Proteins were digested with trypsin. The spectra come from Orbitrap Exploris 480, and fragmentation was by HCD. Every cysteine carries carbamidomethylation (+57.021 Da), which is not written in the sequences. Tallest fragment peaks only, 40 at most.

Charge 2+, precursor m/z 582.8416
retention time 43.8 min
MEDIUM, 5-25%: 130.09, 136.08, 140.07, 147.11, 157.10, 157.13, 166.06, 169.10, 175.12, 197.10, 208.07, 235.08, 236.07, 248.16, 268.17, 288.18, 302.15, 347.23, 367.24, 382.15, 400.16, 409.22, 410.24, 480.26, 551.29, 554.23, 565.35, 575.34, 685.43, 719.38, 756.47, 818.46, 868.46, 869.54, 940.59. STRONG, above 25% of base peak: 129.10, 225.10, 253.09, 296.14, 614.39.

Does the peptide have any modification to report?
No reportable modification.

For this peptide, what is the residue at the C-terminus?
Lysine, K.

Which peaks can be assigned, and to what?
- 129.10: y1-H2O
- 130.09: y1-NH3
- 147.11: y1
- 169.10: int. AP
- 197.10: a2
- 225.10: b2
- 248.16: y2
- 268.17: int. PAV
- 296.14: b3
- 347.23: y3
- 367.24: int. PAVV
- 409.22: b4
- 480.26: b5
- 551.29: b6
- 614.39: y6
- 685.43: y7
- 719.38: b8
- 756.47: y8
- 818.46: b9
- 869.54: y9
- 940.59: y10

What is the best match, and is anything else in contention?
SHAIAAPAVVTK
Estimated confidence: very strong, 99%

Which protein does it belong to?
Hard cuticular protein 1 (100302612, C6G5I4), residues 29 to 40 (shared; other genes: 1).

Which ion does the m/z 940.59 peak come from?
The signal at m/z 940.59 corresponds to y10, namely the last 10 residues (AIAAPAVVTK), charge 1+.